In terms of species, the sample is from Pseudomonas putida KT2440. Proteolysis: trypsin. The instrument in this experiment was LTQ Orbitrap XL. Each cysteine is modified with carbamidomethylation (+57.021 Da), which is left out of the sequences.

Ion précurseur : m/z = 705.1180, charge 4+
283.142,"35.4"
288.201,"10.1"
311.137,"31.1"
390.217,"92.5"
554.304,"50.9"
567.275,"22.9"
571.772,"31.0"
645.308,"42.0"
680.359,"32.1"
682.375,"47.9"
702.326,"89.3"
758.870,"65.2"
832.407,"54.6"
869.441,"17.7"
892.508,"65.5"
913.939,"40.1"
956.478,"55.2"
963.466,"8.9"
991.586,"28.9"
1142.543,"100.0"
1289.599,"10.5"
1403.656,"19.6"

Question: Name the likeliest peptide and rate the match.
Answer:
- VLKDPEPIVYFLNFGESSLDHELR, probability 0.95

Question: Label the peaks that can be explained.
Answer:
283.142 internal YF-CO
288.201 y2
311.137 internal YF
390.217 b7++
554.304 y4
571.772 y10++
645.308 y11++
682.375 b6
702.326 y12++
758.870 y13++
832.407 y14++
869.441 y7
892.508 b8
913.939 y15++
956.478 y8
963.466 y16++
991.586 b9
1142.543 y10
1289.599 y11
1403.656 y12

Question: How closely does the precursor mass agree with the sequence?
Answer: theoretical_mz=705.1169; error=+1.6 ppm.

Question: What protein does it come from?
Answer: Mechanosensitive channel protein, intermediate (Smaller, MscS-like) conductance, K+ efflux (kefA, Q88CW3), residues 1015 to 1038.

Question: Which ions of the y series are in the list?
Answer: y2, y4, y7, y8, y10, y11, y12, y13, y14, y15 and y16.

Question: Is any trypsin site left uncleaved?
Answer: Total missed: 1 (after K3).